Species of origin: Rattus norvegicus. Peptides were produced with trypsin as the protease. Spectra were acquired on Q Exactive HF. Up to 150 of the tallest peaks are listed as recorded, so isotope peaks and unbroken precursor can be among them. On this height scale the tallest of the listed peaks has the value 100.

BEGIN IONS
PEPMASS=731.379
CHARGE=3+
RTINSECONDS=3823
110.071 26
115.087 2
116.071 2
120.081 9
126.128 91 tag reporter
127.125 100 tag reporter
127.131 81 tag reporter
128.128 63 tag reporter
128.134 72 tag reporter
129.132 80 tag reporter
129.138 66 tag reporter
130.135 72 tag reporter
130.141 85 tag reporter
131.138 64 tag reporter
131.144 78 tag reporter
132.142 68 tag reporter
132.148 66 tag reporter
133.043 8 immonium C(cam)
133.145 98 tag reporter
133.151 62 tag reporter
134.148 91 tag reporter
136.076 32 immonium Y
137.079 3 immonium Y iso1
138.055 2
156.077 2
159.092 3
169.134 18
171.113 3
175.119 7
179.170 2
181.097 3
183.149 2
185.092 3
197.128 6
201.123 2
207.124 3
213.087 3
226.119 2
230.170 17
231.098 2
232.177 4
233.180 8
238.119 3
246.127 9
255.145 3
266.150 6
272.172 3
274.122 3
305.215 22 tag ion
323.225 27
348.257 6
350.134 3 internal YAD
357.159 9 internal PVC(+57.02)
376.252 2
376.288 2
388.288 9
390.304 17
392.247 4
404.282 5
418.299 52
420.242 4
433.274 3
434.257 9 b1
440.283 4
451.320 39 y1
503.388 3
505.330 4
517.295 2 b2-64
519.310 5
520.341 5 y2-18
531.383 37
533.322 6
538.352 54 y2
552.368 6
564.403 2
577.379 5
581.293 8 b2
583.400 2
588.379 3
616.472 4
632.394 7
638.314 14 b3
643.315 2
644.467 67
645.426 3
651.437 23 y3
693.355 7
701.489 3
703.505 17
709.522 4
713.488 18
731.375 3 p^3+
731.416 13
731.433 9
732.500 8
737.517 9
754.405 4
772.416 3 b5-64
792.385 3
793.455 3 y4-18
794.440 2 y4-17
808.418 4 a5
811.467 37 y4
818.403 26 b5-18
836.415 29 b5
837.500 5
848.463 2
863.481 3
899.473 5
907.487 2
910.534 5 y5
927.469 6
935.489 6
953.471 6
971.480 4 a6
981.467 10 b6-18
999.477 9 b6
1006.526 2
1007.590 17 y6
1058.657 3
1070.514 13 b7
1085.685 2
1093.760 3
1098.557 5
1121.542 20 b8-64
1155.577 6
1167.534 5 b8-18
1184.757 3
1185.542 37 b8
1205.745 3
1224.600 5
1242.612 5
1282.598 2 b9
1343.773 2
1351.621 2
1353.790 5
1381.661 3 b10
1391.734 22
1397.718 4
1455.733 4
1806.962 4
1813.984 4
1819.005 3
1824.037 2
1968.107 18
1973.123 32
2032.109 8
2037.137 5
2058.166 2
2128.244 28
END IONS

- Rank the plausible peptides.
  (+304.21)-EM(+15.99)GPTYADPVC(+57.02)LSK(+304.21) (confidence 0.99)

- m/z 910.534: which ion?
  m/z 910.534, ion y5, the last 5 residues (VCLSK), charge 1+.